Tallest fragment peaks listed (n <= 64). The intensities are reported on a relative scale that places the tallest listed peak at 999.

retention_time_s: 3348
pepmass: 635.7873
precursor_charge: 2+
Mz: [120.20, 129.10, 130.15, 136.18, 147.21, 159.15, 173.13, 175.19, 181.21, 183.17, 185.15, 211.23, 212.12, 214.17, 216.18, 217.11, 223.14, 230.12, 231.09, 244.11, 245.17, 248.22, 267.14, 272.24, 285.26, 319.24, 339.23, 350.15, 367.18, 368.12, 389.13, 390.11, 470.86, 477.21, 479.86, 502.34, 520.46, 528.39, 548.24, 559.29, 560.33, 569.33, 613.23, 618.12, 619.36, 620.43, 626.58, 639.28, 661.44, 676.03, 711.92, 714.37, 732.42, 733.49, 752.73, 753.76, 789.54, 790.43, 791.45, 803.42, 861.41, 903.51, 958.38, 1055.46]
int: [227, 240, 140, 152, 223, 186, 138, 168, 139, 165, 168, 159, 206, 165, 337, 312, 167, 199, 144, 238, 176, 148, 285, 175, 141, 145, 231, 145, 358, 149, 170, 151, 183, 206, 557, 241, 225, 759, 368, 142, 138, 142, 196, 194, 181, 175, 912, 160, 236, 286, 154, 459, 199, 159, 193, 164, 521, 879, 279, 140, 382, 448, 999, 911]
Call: SQPPFTMC(+57.02)FR [0.99]
Modifications: carbamidomethylation on C8; Elemental formula: C56H83N15O15S2; Observed mass: 1269.560 Da; Residues the ladder does not order: S1-Q2, C8-F9
Matched peaks: y1 +R = 175.19, y4 +MC(+57.02)F = 613.23, y5 +T = 714.37, y6 +F = 861.41, y7 +P = 958.38, y7 2+ = 479.86, y8 +P = 1055.46, y8 2+ = 528.39, b2 +SQ = 216.18, b7 = 789.54, a3 = 285.26, precursor-H2O 2+ = 626.58, F immonium = 120.20

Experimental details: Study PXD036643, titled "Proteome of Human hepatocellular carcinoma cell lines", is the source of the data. Source organism: Homo sapiens. Experimental condition: run type: fraction series; strain: HCCLM3; material: cultured cells; health: hepatocellular carcinoma; medium: DMEM with 10% fetal bovine serum; extract: whole-cell lysate tryptic peptides, high-pH reversed-phase fractionated; fraction: 6. Digestion: trypsin. Setup: Q Exactive HF, HCD. MS2 resolution: low (0.5 m/z tolerance).